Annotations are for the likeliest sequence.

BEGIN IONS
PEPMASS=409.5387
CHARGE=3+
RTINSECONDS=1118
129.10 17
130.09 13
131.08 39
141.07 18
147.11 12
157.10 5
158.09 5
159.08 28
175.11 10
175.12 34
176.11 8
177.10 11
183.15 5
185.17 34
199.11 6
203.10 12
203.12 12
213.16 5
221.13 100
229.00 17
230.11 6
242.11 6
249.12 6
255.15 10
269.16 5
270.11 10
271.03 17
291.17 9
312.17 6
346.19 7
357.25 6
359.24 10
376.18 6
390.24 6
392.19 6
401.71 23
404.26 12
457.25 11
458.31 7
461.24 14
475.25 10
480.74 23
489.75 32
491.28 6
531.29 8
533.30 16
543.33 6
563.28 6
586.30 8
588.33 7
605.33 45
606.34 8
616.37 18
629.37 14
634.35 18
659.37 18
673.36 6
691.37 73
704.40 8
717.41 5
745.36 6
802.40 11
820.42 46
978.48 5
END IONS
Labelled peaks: 175.12 y1 +R; 404.26 y3 +TK; 533.30 y4 +E; 634.35 y5 +T; 691.37 y6 +G; 346.19 y6^2; 820.42 y7 +E; 461.24 y8^2 +T; 978.48 y9 +G; 489.75 y9^2; 563.28 y10^2 +F; 249.12 b2 +TF; 158.09 y1-17; 673.36 y6-18; 802.40 y7-18; 401.71 y7-18^2; 480.74 y9-18^2; 221.13 a2; 131.08 GT-28 internal; 141.07 GT-18 internal; 159.08 GT internal
First choice: TFGTEGTETKR - almost certain
Elemental formula: C51H83N15O20; Calculated monoisotopic mass: 1225.5939 Da; Precursor mass error: +0.3 ppm; Intensity explained: 54%; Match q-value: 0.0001; Protein match: Uncharacterized protein (CHLRE_16g692300v5, A0A2K3CSH8); Location: 236-246; Order not shown by the fragments: T9-K10

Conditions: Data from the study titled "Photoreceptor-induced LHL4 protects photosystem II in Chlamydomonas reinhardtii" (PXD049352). The sample was taken from Chlamydomonas reinhardtii. Proteins were proteolysed with trypsin. Run on Orbitrap Exploris 480.